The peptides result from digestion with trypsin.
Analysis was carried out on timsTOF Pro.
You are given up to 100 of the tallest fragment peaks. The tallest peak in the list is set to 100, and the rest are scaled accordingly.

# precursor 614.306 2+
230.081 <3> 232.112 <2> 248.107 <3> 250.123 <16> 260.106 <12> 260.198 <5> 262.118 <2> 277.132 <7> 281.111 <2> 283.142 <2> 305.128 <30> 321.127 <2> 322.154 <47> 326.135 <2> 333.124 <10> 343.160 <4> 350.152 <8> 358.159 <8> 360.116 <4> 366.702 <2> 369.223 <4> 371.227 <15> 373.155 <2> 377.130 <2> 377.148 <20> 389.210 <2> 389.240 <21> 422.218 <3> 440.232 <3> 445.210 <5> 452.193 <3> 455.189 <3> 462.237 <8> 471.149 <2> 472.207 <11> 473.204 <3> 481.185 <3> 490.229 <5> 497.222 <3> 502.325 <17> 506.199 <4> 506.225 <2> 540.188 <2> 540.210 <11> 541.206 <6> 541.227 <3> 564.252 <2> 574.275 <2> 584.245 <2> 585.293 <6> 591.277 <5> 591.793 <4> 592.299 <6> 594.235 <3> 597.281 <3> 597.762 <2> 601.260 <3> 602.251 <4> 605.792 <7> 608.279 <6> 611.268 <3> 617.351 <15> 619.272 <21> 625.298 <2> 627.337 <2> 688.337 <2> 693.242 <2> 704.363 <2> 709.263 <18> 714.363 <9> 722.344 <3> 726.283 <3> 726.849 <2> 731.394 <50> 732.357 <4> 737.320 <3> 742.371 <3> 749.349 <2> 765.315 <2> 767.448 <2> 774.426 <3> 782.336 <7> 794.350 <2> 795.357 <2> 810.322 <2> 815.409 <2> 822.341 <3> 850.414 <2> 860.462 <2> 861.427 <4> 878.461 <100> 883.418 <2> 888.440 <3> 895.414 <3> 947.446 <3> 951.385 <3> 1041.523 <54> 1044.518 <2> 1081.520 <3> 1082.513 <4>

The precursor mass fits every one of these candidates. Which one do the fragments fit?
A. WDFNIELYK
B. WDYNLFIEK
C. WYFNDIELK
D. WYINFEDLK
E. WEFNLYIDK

(C)
Ion types: b and y; matched: 2 for A, 3 for B, 12 for C, 5 for D and 2 for E.

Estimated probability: 99%
Ion assignments:
y2: 260.198
int FN: 262.118
a2: 322.154
int NDI: 343.160
b2: 350.152
int DIE: 358.159
y3-H2O: 371.227
int FND: 377.148
y3: 389.240
int NDIE: 472.207
int FNDI: 490.229
b3: 497.222
y4: 502.325
int YFND: 540.210
b4-NH3: 594.235
precursor-NH3 2+: 605.792
b4: 611.268
y5: 617.351
b5-NH3: 709.263
y6-NH3: 714.363
b5: 726.283
y6: 731.394
b6-NH3: 822.341
y7-H2O: 860.462
y7-NH3: 861.427
y7: 878.461
b7-NH3: 951.385
y8: 1041.523
b8: 1081.520